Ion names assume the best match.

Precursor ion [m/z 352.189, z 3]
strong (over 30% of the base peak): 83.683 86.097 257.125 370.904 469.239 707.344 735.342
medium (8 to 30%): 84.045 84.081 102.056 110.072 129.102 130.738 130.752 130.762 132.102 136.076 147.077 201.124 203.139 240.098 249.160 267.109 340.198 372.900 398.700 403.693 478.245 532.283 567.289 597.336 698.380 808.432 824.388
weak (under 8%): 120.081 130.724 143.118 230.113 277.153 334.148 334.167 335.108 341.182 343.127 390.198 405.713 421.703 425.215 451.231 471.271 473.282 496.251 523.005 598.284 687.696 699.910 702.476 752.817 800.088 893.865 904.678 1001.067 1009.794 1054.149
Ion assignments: imm. E-H2O at 84.045, imm. K-NH3 at 84.081, imm. L/I at 86.097, imm. E at 102.056, imm. H at 110.072, y1 at 132.102, a2 at 201.124, y2 at 203.139, y3 at 340.198, y6-NH3 2+ at 341.182, y4-H2O at 451.231, y4 at 469.239, y8 2+ at 478.245, int TKEH at 496.251, y5 at 597.336, y6 at 698.380, y7-H2O at 808.432
Proposed peptide: VEQTKEHAL
Estimated confidence: almost certain
Modified residues: none
Monoisotopic mass: 1053.5455 Da
Explained intensity: 33%
Bonds covered: 7 of 8
Species: Homo sapiens

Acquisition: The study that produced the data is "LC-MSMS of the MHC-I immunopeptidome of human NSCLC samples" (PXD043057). Source organism: Homo sapiens. Experimental condition: material: lung tumor tissue; clinical group: non-small cell lung carcinoma; extract: MHC class I immunoprecipitation (W6/32), eluted peptides. Which protease was used? None; the peptides were measured undigested. Instrument | orbitrap.